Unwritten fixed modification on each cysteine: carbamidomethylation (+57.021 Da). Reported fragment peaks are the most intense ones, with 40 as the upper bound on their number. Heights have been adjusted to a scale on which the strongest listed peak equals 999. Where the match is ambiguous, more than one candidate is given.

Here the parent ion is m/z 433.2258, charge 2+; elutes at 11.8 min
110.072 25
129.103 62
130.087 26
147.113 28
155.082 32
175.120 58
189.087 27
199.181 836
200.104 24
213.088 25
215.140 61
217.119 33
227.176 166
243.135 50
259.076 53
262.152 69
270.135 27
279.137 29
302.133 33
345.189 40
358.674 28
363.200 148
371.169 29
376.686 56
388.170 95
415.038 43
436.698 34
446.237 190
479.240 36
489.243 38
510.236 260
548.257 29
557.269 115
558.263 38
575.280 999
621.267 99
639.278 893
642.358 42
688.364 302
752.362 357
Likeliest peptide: LLEM[+15.9949]TSR
Conf.: confident
Modifications: oxidation on M4 | Elemental formula: C35H64N10O13S | Calculated monoisotopic mass: 864.4375 Da | Matched intensity: 83% | Source protein: Ribosomal RNA processing protein 1 homolog B (RRP1B, Q14684) | Protein's organism: Homo sapiens | Observed mass: 864.437 Da
Labelled peaks: 175.120 = y1+; 262.152 = y2+; 363.200 = y3+; 510.236 = y4+; 639.278 = y5+; 752.362 = y6+; 376.686 = y6++; 227.176 = b2+; 345.189 = y3-H2O+; 446.237 = y4-CH4SO+; 575.280 = y5-CH4SO+; 621.267 = y5-H2O+; 688.364 = y6-CH4SO+; 199.181 = a2+; 189.087 = int. TS; 215.140 = int. LE-CO; 243.135 = int. LE

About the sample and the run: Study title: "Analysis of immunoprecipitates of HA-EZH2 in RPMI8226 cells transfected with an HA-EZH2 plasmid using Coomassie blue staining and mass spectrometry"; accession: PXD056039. The sample material stems from Homo sapiens. Experimental condition: strain: RPMI8226; material: myeloma cell line immunoprecipitate; genotype: transfected with HA-EZH2 plasmid; treatment: anti-HA immunoprecipitation (bait HA-EZH2); extract: anti-HA immunoprecipitate, SDS-PAGE gel band, trypsin digest. Proteolysis was carried out with trypsin. Spectra were acquired by HCD fragmentation; the instrument was LTQ Orbitrap.